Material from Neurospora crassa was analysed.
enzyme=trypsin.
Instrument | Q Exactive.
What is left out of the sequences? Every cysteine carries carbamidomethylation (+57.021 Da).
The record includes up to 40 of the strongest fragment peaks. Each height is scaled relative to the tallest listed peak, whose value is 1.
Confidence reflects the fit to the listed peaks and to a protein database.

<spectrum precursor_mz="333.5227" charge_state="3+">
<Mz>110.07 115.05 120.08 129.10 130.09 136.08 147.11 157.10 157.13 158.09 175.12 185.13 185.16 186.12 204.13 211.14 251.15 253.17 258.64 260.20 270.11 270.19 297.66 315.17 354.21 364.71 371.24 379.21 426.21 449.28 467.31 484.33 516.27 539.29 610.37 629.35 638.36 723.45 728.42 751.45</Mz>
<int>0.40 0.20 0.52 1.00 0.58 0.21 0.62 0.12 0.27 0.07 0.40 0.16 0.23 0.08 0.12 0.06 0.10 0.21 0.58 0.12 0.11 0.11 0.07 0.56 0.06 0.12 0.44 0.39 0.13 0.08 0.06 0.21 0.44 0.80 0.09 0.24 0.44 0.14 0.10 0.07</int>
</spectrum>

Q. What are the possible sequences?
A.
1) GGGVVLHGFR: 0.99

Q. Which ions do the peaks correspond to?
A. 175.12 y(1)+, 379.21 y(3)+, 516.27 y(4)+, 258.64 y(4)++, 629.35 y(5)+, 728.42 y(6)+, 364.71 y(6)++, 115.05 b(2)+, 158.09 y(1)-NH3+, 110.07 immonium H, 120.08 immonium F

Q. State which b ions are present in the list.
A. b2.

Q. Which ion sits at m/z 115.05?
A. The annotation at m/z 115.05 is b(2)+, which stands for the first 2 residues (GG), charge 1+.

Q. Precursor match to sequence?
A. The deviation from the calculated m/z of 333.5225 is +0.5 ppm.